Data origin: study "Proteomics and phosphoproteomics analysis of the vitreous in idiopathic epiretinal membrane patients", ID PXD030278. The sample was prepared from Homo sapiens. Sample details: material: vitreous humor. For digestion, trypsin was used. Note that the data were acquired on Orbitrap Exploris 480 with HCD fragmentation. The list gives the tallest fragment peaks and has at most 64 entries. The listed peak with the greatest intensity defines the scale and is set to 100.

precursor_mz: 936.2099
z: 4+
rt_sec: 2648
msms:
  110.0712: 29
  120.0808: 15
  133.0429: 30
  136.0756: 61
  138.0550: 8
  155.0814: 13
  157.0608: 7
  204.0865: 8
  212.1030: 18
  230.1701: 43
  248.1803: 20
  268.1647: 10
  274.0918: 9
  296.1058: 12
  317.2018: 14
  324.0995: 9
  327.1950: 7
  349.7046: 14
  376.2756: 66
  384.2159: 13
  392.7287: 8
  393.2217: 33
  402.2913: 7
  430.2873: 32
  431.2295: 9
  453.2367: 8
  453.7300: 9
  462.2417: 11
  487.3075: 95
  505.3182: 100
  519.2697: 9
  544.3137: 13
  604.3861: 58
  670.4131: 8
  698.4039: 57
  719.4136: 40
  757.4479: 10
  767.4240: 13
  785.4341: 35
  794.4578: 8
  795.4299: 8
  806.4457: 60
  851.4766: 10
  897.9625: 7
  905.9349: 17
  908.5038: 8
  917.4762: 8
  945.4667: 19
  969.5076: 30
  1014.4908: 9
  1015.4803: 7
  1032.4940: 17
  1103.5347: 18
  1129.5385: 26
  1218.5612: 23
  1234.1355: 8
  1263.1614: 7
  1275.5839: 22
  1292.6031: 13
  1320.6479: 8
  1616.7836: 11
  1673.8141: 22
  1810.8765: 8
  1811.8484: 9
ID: (+229.16)-SLGPNSC(+57.02)SAN(+0.98)GPGLYLIHGPNLYC(+57.02)YSDVEK(+229.16) [near certain, 98%]
Modified residues: a TMT 6/10/11-plex tag on the N-terminus, carbamidomethylation on C7, deamidation on N10, carbamidomethylation on C24 and a TMT 6/10/11-plex tag on K30
Calculated monoisotopic mass: 3740.8220 Da
Mass error: -3.1 ppm
Matched intensity: 81%
Cleavages seen: 21 of 29
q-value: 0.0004
Organism: Homo sapiens
Precursor neutral mass: 3740.810 Da
Order taken from the database: P4-N5, P12-I17, P20-L22
Fragment annotation: {"110.0712": "Imm-H", "133.0429": "Imm-C(cam)", "136.0756": "Imm-Y", "155.0814": "internal-GP", "212.1030": "internal-PN", "230.1701": "whole tag", "268.1647": "internal-LGP", "296.1058": "internal-YC(+57.02)-CO", "317.2018": "b1", "324.0995": "internal-YC(+57.02)", "376.2756": "y1", "402.2913": "a2", "430.2873": "b2", "431.2295": "internal-PGLY", "487.3075": "b3", "505.3182": "y2", "544.3137": "internal-PGLYL", "604.3861": "y3", "670.4131": "a5", "698.4039": "b5", "719.4136": "y4", "767.4240": "b6-H2O", "785.4341": "b6", "806.4457": "y5", "905.9349": "y13^2+", "917.4762": "a7", "945.4667": "b7", "969.5076": "y6", "1014.4908": "b8-H2O", "1015.4803": "y25^3+", "1032.4940": "b8", "1103.5347": "b9", "1129.5385": "y7", "1218.5612": "b10", "1234.1355": "y19^2+", "1275.5839": "b11", "1292.6031": "y8", "1616.7836": "y11", "1673.8141": "y12", "1810.8765": "y13"}